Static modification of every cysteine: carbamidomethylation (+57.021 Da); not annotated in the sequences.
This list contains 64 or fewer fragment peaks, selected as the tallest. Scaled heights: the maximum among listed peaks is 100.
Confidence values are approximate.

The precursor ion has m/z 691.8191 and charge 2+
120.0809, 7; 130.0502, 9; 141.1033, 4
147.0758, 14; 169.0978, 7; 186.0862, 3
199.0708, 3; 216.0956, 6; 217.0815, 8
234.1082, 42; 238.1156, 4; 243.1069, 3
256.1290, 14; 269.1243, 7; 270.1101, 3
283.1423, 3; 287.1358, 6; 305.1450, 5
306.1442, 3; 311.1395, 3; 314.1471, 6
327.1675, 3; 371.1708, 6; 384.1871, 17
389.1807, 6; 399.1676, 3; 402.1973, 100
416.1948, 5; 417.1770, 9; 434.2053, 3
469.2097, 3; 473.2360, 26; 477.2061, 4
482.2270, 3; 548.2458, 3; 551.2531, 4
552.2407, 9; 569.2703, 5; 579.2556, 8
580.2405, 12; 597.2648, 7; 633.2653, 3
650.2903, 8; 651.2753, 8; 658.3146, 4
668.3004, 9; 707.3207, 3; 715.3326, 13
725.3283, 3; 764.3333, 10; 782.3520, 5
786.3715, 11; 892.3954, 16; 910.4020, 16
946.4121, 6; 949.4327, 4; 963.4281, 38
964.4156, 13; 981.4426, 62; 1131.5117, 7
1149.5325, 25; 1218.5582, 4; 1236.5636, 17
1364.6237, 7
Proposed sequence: QGTFYAGGQAPASQ - 0.99
Modified residues: none
Calculated mass: 1381.6262 Da
Precursor mass error: -1.9 ppm
Matched intensity: 91%
Backbone bonds with an ion: 12 of 13
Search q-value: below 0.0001
Ion assignments: 120.0809 F immonium, 130.0502 y1-NH3, 141.1033 internal-AP-CO, 147.0758 y1, 169.0978 internal-AP, 186.0862 b2, 216.0956 y2-H2O, 217.0815 y2-NH3, 234.1082 y2, 243.1069 internal-GGQ, 256.1290 internal-PAS, 269.1243 b3-H2O, 270.1101 b3-NH3, 283.1423 internal-FY-CO, 287.1358 b3, 305.1450 y3, 306.1442 internal-GTF, 311.1395 internal-FY, 314.1471 internal-AGGQ, 327.1675 internal-APAS, 384.1871 y4-H2O, 402.1973 y4, 416.1948 b4-H2O, 417.1770 b4-NH3, 434.2053 b4, 469.2097 internal-GTFY, 473.2360 y5, 569.2703 a5, 579.2556 b5-H2O, 580.2405 b5-NH3, 597.2648 b5, 650.2903 b6-H2O, 651.2753 b6-NH3, 658.3146 y7, 668.3004 b6, 707.3207 b7-H2O, 715.3326 y8, 725.3283 b7, 764.3333 b8-H2O, 782.3520 b8, 786.3715 y9, 892.3954 b9-H2O, 910.4020 b9, 949.4327 y10, 963.4281 b10-H2O, 964.4156 b10-NH3, 981.4426 b10, 1131.5117 b12-H2O, 1149.5325 b12, 1218.5582 b13-H2O, 1236.5636 b13

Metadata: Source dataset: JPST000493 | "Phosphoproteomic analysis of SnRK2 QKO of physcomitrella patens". Sample details: organism: Physcomitrella patens. Proteins were proteolysed with trypsin. Which instrument? TripleTOF 5600.